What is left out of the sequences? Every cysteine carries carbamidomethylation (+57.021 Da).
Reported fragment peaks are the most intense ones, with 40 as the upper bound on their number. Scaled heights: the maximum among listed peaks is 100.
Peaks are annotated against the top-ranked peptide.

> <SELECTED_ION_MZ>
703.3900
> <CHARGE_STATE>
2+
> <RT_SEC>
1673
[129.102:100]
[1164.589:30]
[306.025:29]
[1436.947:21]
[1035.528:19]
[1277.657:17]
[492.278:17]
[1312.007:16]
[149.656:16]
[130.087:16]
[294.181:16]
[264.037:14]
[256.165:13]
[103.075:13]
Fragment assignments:
* 294.181 = y2 +FK
* 492.278 = y4 +PT
* 1035.528 = y9
* 1164.589 = y10 +E
* 1277.657 = y11 +L
* 129.102 = y1-H2O
* 130.087 = y1-NH3
Assignment: KLEDVKNSPTFK
Certainty: 90%
Also possible: nothing close
Modified residues: none; Precursor error: +3.0 ppm; Share of listed intensity explained: 64%; Bond coverage: 5 of 11; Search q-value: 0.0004; Protein: Tumor protein D52 (TPD52, P55327); Protein positions: 164-175; Organism: Homo sapiens

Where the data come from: The specimen is from Homo sapiens. The sample: run type: fraction series; material: kidney cortex biopsy, pooled; fraction: gel slice 19. Digestion: trypsin. The measurements were made on Q Exactive HF.